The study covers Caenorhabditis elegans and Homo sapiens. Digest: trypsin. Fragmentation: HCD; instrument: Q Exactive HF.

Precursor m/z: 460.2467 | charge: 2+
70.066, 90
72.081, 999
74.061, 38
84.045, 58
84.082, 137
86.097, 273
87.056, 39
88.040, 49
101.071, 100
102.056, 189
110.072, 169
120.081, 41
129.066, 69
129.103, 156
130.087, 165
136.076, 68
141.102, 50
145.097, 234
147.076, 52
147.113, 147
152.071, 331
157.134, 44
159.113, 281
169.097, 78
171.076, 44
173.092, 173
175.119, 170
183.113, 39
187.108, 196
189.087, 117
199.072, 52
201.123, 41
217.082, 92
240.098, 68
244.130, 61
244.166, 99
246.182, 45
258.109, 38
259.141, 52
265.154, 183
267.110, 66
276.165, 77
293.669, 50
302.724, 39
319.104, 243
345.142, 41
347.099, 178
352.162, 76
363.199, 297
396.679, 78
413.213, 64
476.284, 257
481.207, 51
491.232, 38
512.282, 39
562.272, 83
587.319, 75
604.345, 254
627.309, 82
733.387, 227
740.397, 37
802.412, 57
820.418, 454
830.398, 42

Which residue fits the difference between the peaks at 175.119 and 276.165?
Peak-to-peak difference 101.046; matches threonine (T), residue mass 101.048.

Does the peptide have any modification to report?
No.

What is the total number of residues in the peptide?
Residue count: 8.

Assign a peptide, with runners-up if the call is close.
VSEQLSTR
Estimated confidence: 99%
Other possibilities: none close

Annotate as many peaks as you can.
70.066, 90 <?>
72.081, 999 <imm(V)>
74.061, 38 <imm(T)>
84.045, 58 <imm(E-H2O)>
84.082, 137 <?>
86.097, 273 <imm(L/I)>
87.056, 39 <?>
88.040, 49 <?>
101.071, 100 <imm(Q)>
102.056, 189 <imm(E)>
110.072, 169 <?>
120.081, 41 <?>
129.066, 69 <?>
129.103, 156 <?>
130.087, 165 <?>
136.076, 68 <?>
141.102, 50 <?>
145.097, 234 <?>
147.076, 52 <?>
147.113, 147 <?>
152.071, 331 <?>
157.134, 44 <?>
159.113, 281 <a2+>
169.097, 78 <b2-H2O+>
171.076, 44 <internal ST-H2O>
173.092, 173 <?>
175.119, 170 <y1+>
183.113, 39 <internal LS-H2O>
187.108, 196 <b2+>
189.087, 117 <internal ST>
199.072, 52 <internal SE-H2O>
201.123, 41 <internal LS>
217.082, 92 <internal SE>
240.098, 68 <internal EQ-H2O>
244.130, 61 <?>
244.166, 99 <?>
246.182, 45 <?>
258.109, 38 <internal EQ>
259.141, 52 <y2-NH3+>
265.154, 183 <?>
267.110, 66 <?>
276.165, 77 <y2+>
293.669, 50 <y5-H2O++>
302.724, 39 <?>
319.104, 243 <?>
345.142, 41 <internal SEQ>
347.099, 178 <?>
352.162, 76 <?>
363.199, 297 <y3+>
396.679, 78 <?>
413.213, 64 <?>
476.284, 257 <y4+>
481.207, 51 <?>
491.232, 38 <?>
512.282, 39 <?>
562.272, 83 <?>
587.319, 75 <y5-NH3+>
604.345, 254 <y5+>
627.309, 82 <?>
733.387, 227 <y6+>
740.397, 37 <?>
802.412, 57 <y7-H2O+>
820.418, 454 <y7+>
830.398, 42 <?>